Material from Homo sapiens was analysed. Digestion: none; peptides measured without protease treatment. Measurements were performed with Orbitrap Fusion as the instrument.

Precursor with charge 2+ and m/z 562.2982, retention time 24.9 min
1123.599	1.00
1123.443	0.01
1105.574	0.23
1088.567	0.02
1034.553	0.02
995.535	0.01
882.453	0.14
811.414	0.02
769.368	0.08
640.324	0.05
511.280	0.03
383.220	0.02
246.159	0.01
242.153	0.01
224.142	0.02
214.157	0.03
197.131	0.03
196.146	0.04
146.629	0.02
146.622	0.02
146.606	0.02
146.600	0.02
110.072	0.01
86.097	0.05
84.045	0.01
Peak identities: immonium E-H2O = 84.045, immonium L/I = 86.097, immonium H = 110.072, a2 = 214.157, b2-H2O = 224.142, b2 = 242.153, y2 = 246.159, y3 = 383.220, y4 = 511.280, y5 = 640.324, y6 = 769.368, y7 = 882.453, y8 = 995.535, b8 = 1034.553, p = 1123.599
Putative IDs:
1. QLLEEQHRA (confident)
Chemical formula: C47H78N16O16
Calculated mass: 1122.5782 Da
Share of listed intensity explained: 78%
Protein: Plectin (PLEC, Q15149)
Protein positions: 2736-2744
Order not fixed by the main ion series: none